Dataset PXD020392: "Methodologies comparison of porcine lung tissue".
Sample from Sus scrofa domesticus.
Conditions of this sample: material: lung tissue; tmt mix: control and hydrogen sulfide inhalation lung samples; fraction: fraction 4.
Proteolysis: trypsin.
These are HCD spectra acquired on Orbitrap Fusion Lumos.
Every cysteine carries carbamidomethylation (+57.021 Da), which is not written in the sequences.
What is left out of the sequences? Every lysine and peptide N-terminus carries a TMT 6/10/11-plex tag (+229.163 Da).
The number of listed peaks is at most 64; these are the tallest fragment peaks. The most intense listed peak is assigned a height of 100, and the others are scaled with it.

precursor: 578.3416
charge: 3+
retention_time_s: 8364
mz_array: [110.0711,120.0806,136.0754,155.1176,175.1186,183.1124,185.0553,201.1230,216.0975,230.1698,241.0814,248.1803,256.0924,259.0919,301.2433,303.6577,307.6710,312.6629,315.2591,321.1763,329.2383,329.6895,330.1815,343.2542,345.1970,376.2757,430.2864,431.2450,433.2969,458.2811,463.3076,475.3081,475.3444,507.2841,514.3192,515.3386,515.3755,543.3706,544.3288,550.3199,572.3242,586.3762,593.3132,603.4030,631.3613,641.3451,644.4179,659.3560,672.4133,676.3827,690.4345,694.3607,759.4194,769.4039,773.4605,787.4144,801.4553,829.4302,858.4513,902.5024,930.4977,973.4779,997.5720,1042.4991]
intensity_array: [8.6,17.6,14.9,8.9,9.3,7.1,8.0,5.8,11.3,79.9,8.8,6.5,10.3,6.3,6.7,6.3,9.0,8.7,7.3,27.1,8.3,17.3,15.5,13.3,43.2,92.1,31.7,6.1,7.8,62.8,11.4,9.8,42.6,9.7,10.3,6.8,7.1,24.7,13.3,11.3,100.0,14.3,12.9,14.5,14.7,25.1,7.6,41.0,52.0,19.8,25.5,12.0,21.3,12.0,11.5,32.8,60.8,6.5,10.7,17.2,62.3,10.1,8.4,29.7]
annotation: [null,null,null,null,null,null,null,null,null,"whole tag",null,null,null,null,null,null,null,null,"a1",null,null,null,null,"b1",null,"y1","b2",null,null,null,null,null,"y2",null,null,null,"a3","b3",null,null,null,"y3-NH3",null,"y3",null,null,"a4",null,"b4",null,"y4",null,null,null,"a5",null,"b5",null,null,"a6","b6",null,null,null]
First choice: LSLEEELSQVK (confident, 99%)
Modifications: only the fixed ones; Calculated mass: 1732.0024 Da; Precursor error: +0.3 ppm; Residues the ladder does not order: none